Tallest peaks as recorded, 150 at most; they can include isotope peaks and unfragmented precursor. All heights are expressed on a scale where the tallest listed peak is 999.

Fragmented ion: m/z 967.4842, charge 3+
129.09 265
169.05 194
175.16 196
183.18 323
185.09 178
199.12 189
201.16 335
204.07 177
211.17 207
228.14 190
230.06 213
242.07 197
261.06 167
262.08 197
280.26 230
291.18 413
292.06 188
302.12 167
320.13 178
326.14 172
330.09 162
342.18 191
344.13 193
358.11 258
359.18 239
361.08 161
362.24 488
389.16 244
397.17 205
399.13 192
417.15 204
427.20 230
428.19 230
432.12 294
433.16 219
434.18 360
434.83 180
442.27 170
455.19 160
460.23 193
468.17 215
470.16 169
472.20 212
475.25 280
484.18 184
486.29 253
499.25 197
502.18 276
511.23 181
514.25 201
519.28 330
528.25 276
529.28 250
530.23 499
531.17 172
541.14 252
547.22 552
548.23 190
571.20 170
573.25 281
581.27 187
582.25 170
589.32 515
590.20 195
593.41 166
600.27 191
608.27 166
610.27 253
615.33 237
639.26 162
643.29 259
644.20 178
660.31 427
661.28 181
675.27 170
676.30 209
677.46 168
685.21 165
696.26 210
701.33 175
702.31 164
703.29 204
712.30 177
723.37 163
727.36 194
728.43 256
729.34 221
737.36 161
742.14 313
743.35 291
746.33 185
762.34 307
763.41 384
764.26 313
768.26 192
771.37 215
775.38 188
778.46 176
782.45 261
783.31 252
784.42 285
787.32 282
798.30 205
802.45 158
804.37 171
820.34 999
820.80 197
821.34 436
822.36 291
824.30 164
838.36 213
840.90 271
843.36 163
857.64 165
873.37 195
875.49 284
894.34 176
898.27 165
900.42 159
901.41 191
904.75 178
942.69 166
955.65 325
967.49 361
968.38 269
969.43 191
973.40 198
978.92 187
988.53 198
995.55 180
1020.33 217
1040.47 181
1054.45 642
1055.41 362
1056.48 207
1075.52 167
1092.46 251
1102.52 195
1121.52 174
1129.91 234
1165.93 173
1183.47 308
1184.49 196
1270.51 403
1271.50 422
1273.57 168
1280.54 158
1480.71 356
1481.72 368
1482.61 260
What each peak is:
m/z 204.07: y2+
m/z 291.18: y3+
m/z 362.24: y4+
m/z 475.25: y5+
m/z 589.32: y6+
m/z 676.30: y7+
m/z 763.41: y8+
m/z 820.34: y9+
m/z 1054.45: y11+
m/z 1183.47: y12+
m/z 1270.51: y13+
m/z 1480.71: y15+
m/z 320.13: b3+
m/z 434.18: b4+
m/z 547.22: b5+
m/z 660.31: b6+
m/z 875.49: b8+
m/z 129.09: y1-H2O+
m/z 344.13: y4-H2O+
m/z 746.33: y8-NH3+
m/z 302.12: b3-H2O+
m/z 417.15: b4-NH3+
m/z 530.23: b5-NH3+
m/z 643.29: b6-NH3+
m/z 1102.52: b10-NH3+
m/z 519.28: a5+
m/z 531.17: b5-NH3+ isotope
m/z 548.23: b5+ isotope
m/z 590.20: y6+ isotope
m/z 661.28: b6+ isotope
m/z 1055.41: y11+ isotope
m/z 1184.49: y12+ isotope
m/z 1481.72: y15+ isotope
Possible peptides:
1. N(deam)GFNLLSKPM(ox)LSTPLSESFGSSNIASGK | medium, 75%
2. NGFN(deam)LLSKPM(ox)LSTPLSESFGSSNIASGK | very low, 20%
Protein's organism: Trichodesmium erythraeum
Measured neutral mass: 2899.431 Da

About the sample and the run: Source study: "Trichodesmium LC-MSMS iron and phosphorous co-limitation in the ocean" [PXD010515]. The sample was taken from Trichodesmium erythraeum IMS101. The proteins were cleaved with trypsin. Spectrometer: Orbitrap Fusion. Expect fragment mass errors of up to 0.5 m/z.